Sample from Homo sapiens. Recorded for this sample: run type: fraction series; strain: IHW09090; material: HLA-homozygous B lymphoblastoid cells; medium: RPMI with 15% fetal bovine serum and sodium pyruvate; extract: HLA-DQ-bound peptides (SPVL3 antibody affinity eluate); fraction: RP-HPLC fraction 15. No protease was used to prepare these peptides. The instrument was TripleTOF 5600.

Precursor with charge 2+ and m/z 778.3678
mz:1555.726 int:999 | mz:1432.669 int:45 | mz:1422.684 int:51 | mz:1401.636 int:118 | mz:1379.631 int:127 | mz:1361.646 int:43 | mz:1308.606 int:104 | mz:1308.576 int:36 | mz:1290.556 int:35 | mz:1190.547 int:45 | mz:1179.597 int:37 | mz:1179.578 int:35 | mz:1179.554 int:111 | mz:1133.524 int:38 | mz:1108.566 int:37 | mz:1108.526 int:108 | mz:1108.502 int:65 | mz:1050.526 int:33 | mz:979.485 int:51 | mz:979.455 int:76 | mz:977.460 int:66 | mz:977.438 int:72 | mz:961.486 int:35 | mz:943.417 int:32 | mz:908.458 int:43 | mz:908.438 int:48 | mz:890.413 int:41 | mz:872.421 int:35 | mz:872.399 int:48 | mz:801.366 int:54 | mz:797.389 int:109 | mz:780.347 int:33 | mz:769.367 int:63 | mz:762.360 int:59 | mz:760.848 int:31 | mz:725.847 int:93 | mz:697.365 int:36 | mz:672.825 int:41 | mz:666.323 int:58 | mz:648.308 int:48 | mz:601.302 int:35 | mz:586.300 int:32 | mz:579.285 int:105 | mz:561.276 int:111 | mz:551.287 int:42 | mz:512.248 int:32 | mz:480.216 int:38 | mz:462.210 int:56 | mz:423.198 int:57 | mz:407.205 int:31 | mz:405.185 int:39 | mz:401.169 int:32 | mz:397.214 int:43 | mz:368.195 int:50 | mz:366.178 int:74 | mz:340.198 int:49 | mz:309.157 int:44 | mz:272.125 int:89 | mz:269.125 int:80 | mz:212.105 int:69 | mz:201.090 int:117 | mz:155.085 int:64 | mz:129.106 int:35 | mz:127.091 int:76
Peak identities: y7+ (648.308); y10+ +GGK (890.413); y11+ +S (977.460); y13+ +GV (1133.524); y14+ +G (1190.547); y16++ +PG (672.825); y17+ +G (1401.636); b2+ +GP (155.085); b3+ +G (212.105); b4+ +P (309.157); b5+ +G (366.178); b6+ +G (423.198); b7+ +G (480.216); b8+ +V (579.285); b9+ +S (666.323); b11+ +GG (780.347); b12+ +K (908.458); b13+ +A (979.485); b14+ +E (1108.526); b15+ +A (1179.578); b16+ +E (1308.606); b17+ +A (1379.631); b18++ +A (725.847); y10-H2O+ (872.421); b6-H2O+ (405.185); b7-H2O+ (462.210); b8-H2O+ (561.276); b11-H2O+ (762.360); b13-H2O+ (961.486); b16-H2O+ (1290.556); b17-H2O+ (1361.646); b18-H2O+ (1432.669); a2+ (127.091); a8+ (551.287); precursor-H2O++ (769.367); precursor+ (1555.726); AE internal (201.090); GPGG internal (269.125); AEA internal (272.125); PGGGV internal (368.195); AEAE internal (401.169)
Sequences that fit:
  GPGPGGGVSGGKAEAEAAS, 99%
Formula: C63H102N20O26; Calculated mass: 1554.7274 Da; Precursor mass error: -4.1 ppm; Share of listed intensity explained: 76%; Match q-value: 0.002; Species: Homo sapiens; Precursor neutral mass: 1554.721 Da; Order taken from the database: G1-P2